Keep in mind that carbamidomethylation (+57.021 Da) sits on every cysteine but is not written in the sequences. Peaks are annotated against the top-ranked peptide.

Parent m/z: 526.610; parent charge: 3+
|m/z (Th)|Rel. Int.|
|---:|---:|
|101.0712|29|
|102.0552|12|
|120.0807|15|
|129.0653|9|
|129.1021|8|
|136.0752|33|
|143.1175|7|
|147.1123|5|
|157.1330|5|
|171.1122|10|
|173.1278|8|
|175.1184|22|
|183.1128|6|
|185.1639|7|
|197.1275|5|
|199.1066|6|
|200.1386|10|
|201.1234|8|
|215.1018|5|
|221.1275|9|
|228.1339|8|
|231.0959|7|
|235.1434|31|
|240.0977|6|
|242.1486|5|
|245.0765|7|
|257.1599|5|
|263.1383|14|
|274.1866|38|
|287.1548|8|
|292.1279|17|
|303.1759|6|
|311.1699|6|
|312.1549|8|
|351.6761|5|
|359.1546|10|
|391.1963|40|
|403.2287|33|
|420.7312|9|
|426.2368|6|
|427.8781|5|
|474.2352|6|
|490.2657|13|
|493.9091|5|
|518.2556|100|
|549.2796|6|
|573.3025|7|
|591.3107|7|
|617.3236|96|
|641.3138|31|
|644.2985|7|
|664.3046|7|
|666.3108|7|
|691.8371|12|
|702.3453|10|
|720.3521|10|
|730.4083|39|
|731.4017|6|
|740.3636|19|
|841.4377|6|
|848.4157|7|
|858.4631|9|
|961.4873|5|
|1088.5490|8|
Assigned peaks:
175.12 → y1 +R
274.19 → y2 +V
403.23 → y3 +E
518.26 → y4 +D
617.32 → y5 +V
730.41 → y6 +L
858.46 → y7 +Q
1088.55 → y9 +TE
263.14 → b2 +VY
391.20 → b3 +Q
490.27 → b4 +V
591.31 → b5 +T
720.35 → b6 +E
848.42 → b7 +Q
961.49 → b8 +L
257.16 → y2-NH3
841.44 → y7-NH3
420.73 → y7-H2O++
573.30 → b5-H2O
702.35 → b6-H2O
235.14 → a2
173.13 → int VT-CO
183.11 → int VT-H2O
200.14 → int QV-CO
201.12 → int VT
215.10 → int VD
228.13 → int QV
231.10 → int TE
242.15 → int QL
245.08 → int DE
292.13 → int YQ
359.15 → int TEQ
101.07 → imm(Q)
102.06 → imm(E)
136.08 → imm(Y)
Likeliest peptide: VYQVTEQLVDEVR (99%)
Formula: C69H112N18O24 | Calculated mass: 1576.8097 Da | Bonds covered: 11 of 12 | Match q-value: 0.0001 | Neutral mass: 1576.808 Da | Order not shown by the fragments: V1-Y2

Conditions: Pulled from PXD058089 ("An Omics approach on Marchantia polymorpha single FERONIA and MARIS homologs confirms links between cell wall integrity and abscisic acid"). This one is from Marchantia polymorpha. Experimental condition: run type: fraction series; material: thallus with rhizoids; pooled conditions: Tak-1, Tak-2, Mpfer-1, Mpmri-1; extract: strong cation exchange fractionation; fraction: SCX fraction 6. Protease: trypsin. MS/MS on Q Exactive Plus, fragmentation by HCD.